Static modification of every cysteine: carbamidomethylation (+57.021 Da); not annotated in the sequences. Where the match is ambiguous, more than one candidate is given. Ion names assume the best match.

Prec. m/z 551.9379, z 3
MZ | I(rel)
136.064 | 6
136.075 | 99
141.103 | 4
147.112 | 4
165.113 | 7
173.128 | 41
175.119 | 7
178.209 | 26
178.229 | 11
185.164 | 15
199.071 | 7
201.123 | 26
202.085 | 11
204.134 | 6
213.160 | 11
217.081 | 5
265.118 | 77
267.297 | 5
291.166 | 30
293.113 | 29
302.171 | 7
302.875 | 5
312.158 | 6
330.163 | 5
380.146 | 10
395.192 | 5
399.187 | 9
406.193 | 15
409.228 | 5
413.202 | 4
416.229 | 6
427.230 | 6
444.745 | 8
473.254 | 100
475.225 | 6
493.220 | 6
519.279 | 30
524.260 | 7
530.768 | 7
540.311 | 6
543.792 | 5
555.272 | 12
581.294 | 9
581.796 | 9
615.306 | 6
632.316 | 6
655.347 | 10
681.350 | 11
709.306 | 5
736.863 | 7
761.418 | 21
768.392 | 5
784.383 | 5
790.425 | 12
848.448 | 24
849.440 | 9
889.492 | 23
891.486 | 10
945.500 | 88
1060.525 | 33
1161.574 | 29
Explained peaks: y1 at 147.112; y2 at 204.134; y3 at 291.166; y4 at 406.193; y5 at 519.279; y6 at 761.418; y7 at 848.448; y8 at 945.500; y8(2+) at 473.254; y9 at 1060.525; y9(2+) at 530.768; y10 at 1161.574; y10(2+) at 581.294; y12(2+) at 681.350; b2 at 293.113; b3 at 380.146; b6 at 709.306; y13-18(2+) at 736.863; b4-18 at 475.225; a2 at 265.118; internal SL-28 at 173.128; internal ES-18 at 199.071; internal SL at 201.123; internal ES at 217.081; internal SLT at 302.171; internal PSK(gg) at 427.230; internal PSK(gg)L at 540.311; imm Y at 136.075; y10(2+) M+1 at 581.796
Match: YESLTDPSK(gg)LDSGK (prob. 99%)
Modified residues: a diglycine remnant of ubiquitin on K9
Precursor error: +1.5 ppm
Share of listed intensity explained: 73%
Cleavages seen: 12 of 13
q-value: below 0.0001
Observed mass: 1652.792 Da
Residues the ladder does not order: Y1-E2

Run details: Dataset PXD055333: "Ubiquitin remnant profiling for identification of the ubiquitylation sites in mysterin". The sample under study is from Homo sapiens. The sample: strain: HEK293T; material: cells; genotype: mysterin RING finger mutant (H4014N) overexpression; extract: K-ε-GG ubiquitin remnant peptide enrichment. Proteins were cut into peptides with trypsin. Spectra from Orbitrap Fusion Lumos, fragmentation method HCD.